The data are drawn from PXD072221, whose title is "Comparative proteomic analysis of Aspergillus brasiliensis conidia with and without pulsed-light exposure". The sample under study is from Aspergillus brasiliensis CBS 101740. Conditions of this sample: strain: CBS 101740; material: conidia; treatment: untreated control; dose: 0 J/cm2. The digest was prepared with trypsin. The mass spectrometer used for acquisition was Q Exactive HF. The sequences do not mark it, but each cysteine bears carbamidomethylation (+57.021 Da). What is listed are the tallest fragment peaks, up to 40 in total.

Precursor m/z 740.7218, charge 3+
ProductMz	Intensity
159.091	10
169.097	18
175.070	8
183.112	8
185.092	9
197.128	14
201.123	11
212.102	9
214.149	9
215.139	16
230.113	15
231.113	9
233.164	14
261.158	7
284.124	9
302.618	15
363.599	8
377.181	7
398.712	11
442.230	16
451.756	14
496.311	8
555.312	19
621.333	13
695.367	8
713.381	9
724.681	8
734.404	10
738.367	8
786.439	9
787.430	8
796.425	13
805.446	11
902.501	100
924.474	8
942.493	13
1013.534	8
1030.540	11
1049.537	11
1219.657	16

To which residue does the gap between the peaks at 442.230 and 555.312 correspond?
The separation is 113.082, consistent with leucine or isoleucine (L/I) at residue mass 113.084.

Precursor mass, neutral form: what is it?
Evaluating 3 × (m/z − 1.00728) gives 2219.144 Da.

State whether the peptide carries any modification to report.
No modifications to list.

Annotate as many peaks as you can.
621.333 y5+
734.404 y6+ +L
805.446 y7+ +A
902.501 y8+ +P
451.756 y8++
1030.540 y9+ +Q
185.092 b2+ +SP
442.230 b5+ +SGL
555.312 b6+ +L
713.381 b8+ +SA
942.493 b10+ +TQ
787.430 y7-H2O+
1013.534 y9-NH3+
695.367 b8-H2O+
796.425 b9-H2O+
924.474 b10-H2O+
169.097 int. PA
183.112 int. LS-H2O
197.128 int. LT-H2O
201.123 int. LS
212.102 int. TQ-H2O
215.139 int. LT
230.113 int. TQ
377.181 int. TQF
496.311 int. PALTL

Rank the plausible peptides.
SPSGLLSATQFTQPALTLMEK
Estimated confidence: 0.99